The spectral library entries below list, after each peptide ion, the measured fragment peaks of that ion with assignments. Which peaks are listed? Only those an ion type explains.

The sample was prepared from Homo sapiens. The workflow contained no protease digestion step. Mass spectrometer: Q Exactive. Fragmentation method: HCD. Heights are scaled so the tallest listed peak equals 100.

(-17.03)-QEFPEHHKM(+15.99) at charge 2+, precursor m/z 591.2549
84.045/16 <a1>; 84.081/24 <immonium K-NH3>; 101.071/6 <immonium Q>; 102.055/20 <immonium E>; 110.072/28 <immonium H>; 120.081/100 <immonium F>;
166.053/52 <y1>; 213.087/7 <a2>; 294.147/13 <y2>; 364.162/6 <internal PEH>; 365.686/9 <y6-CH4SO++>; 388.680/5 <y6-H2O++>;
397.684/45 <y6++>; 431.209/11 <y3>; 468.179/5 <b4-NH3>; 471.217/12 <y7++>; 508.733/19 <b8++>; 550.251/7 <y4-H2O>;
559.255/44 <precursor-CH4SO++>; 568.270/11 <y4>; 582.255/12 <precursor-H2O++>; 596.229/8 <b5-H2O>; 629.312/8 <internal PEHHK>; 697.309/6 <y5>;
730.366/11 <y6-CH4SO>; 794.363/21 <y6>; 888.359/6 <b7>
Assignment confidence: 0.99

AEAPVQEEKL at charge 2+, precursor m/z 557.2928
84.045/6 <immonium E-H2O>; 84.081/19 <immonium K-NH3>; 86.097/27 <immonium L/I>; 101.071/5 <immonium Q>; 102.055/13 <immonium E>; 132.102/8 <y1>;
141.102/3 <internal AP-CO>; 169.097/5 <internal AP>; 169.133/9 <internal PV-CO>; 173.092/42 <a2>; 197.128/8 <internal PV>; 201.087/100 <b2>;
260.197/7 <y2>; 272.124/19 <b3>; 325.186/8 <internal PVQ>; 389.238/5 <y3>; 421.734/45 <y7++>; 454.228/5 <internal PVQE>;
457.253/26 <y8++>; 500.274/5 <y4-H2O>; 518.284/6 <y4>; 583.271/11 <internal PVQEE>; 628.335/4 <y5-H2O>; 629.311/6 <y5-NH3>;
646.341/14 <y5>; 711.364/9 <internal PVQEEK>; 745.409/10 <y6>; 825.435/3 <y7-NH3>; 842.461/61 <y7>; 913.499/30 <y8>
Assignment confidence: 0.99

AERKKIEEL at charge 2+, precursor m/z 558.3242
84.045/5 <immonium E-H2O>; 84.081/12 <immonium K-NH3>; 86.097/25 <immonium L/I>; 102.056/5 <immonium E>; 132.102/17 <y1>; 173.092/6 <a2>;
201.087/6 <b2>; 231.097/10 <internal EE-CO>; 241.082/5 <internal EE-H2O>; 243.134/38 <y2-H2O>; 259.093/7 <internal EE>; 261.145/6 <y2>;
354.730/5 <b6-H2O++>; 357.189/5 <b3>; 363.735/4 <b6++>; 372.176/8 <y3-H2O>; 390.188/4 <y3>; 419.251/8 <b7-H2O++>;
428.256/32 <b7++>; 458.284/14 <y7++>; 483.772/15 <b8-H2O++>; 485.281/7 <b4>; 492.778/100 <b8++>; 549.322/40 <precursor-H2O++>;
613.377/19 <b5>; 631.368/4 <y5>; 698.468/6 <a6>; 708.450/7 <b6-H2O>; 726.462/20 <b6>; 855.503/24 <b7>
Assignment confidence: 0.99